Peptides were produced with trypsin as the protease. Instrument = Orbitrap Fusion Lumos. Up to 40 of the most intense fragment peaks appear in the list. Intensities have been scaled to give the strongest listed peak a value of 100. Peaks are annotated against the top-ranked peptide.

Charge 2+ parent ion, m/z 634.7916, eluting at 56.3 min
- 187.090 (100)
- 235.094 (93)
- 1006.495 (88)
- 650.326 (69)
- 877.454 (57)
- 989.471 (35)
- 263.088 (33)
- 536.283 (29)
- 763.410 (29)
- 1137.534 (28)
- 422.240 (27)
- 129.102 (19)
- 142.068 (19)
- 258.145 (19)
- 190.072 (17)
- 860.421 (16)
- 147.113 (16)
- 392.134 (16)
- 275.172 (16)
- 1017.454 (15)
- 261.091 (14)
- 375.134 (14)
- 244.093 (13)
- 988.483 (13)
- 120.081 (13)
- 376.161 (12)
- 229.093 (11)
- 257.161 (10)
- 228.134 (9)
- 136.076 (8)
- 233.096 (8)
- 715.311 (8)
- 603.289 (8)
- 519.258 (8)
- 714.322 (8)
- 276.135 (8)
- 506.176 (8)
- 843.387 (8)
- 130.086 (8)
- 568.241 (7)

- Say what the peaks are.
    147.113 y1 +K
  275.172 y2 +Q
  422.240 y3 +F
  536.283 y4 +N
  650.326 y5 +N
  763.410 y6 +I
  877.454 y7 +N
  1006.495 y8 +E
  1137.534 y9 +M
  263.088 b2 +MM
  392.134 b3 +E
  506.176 b4 +N
  129.102 y1-H2O
  130.086 y1-NH3
  257.161 y2-H2O
  258.145 y2-NH3
  519.258 y4-NH3
  860.421 y7-NH3
  988.483 y8-H2O
  989.471 y8-NH3
  235.094 a2
  228.134 int NI
  229.093 int NN
  233.096 int ME-CO
  244.093 int EN
  261.091 int ME
  276.135 int FQ
  375.134 int MEN
  376.161 int NNF
  120.081 imm(F)

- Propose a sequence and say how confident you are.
  MMENINNFQK
Estimated confidence: 0.99

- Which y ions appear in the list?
  y1, y2, y3, y4, y5, y6, y7, y8 and y9.

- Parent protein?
  Calponin (g.21013, A0A1B6GRM7, Cuerna arida), residues 73 to 82 (not unique: other genes encoding it, 1).